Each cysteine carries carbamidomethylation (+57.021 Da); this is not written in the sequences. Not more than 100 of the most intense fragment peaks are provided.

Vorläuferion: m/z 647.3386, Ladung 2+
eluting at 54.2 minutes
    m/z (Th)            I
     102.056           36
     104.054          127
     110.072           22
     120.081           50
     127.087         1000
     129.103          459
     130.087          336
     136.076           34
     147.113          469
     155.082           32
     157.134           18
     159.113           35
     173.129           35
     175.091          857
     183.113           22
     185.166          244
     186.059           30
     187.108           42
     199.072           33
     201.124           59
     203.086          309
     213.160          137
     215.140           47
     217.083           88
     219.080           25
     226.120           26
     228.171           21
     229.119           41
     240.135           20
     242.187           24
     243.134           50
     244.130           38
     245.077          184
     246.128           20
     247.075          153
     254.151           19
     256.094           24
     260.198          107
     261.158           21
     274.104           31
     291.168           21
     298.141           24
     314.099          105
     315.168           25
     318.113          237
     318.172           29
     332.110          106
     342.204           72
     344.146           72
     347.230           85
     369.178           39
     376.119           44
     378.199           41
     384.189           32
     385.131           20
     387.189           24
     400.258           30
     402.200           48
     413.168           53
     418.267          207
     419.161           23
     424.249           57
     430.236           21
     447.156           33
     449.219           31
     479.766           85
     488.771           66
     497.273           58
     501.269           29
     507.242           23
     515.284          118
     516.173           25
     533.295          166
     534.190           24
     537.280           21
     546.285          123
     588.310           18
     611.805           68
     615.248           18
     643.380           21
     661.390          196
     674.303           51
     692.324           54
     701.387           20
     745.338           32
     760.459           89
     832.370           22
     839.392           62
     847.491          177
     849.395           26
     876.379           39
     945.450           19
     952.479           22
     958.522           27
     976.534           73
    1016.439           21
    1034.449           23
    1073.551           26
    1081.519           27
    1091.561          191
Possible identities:
- VIEIFGQESSGK: 99%
Monoisotopic mass: 1292.6612 Da
Error: +1.1 ppm
Share of listed intensity explained: 24%
Cleavages seen: 8 of 11
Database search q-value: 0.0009
Taxon: Kuenenia stuttgartiensis
Observed mass: 1292.663 Da
Order not shown by the fragments: V1-I2, G6-Q7, S10-G11
Fragment ions:
- y1, 147.113
- y1-H2O, 129.103
- y1-NH3, 130.087
- a2, 185.166
- b2, 213.160
- b3, 342.204
- y8, 839.392
- y7, 692.324
- F immonium, 120.081
- y2-NH3, 187.108
- y4, 378.199
- E immonium, 102.056
- y10, 1081.519
- y5, 507.242
- y9, 952.479
- y3, 291.168

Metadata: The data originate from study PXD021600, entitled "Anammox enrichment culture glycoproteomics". The study's record names Candidatus Kuenenia stuttgartensis and Candidatus Brocadia sapporoensis. Sample conditions: material: enrichment culture biomass. The protease used was trypsin. Measured on Q Exactive (HCD).